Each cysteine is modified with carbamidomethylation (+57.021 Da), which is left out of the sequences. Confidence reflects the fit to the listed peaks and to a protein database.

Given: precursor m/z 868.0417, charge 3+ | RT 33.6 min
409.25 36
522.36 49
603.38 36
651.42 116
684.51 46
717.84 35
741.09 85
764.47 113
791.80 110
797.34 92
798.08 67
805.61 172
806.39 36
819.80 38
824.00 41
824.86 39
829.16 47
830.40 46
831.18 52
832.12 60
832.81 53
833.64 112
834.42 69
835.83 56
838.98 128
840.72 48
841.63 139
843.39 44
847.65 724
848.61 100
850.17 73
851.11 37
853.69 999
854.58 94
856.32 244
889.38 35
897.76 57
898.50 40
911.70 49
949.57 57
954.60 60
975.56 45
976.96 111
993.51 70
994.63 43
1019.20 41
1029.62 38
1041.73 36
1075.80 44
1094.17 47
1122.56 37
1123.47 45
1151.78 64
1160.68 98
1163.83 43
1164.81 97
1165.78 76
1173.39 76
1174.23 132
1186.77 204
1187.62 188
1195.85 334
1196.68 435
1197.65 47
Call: IVADEEEHIDYLETQLELM(ox)DK and an iron(III) ion in place of three protons (+52.911 Da), position not fixed by the fragments, 0.90
Taxon: Mycobacterium tuberculosis
Annotation:
m/z 1195.85: y19^2+
m/z 856.32: b14^2+
m/z 1186.77: y19-18^2+
m/z 805.61: b13^2+
m/z 651.42: y5
m/z 764.47: y6
m/z 741.09: b12^2+
m/z 993.51: y8
m/z 522.36: y4
m/z 684.51: b11^2+
m/z 975.56: y8-18
m/z 994.63: y8 isotope
m/z 1122.56: y9
m/z 409.25: y3

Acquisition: Origin (species): Mycobacterium tuberculosis variant bovis BCG. Sample conditions: strain: BCG; material: membrane vesicles; extract: SDS-PAGE in-gel tryptic digest. The peptides result from digestion with trypsin. Instrument = LTQ Orbitrap Velos Pro. The fragment scans are low resolution (about ±0.5 m/z).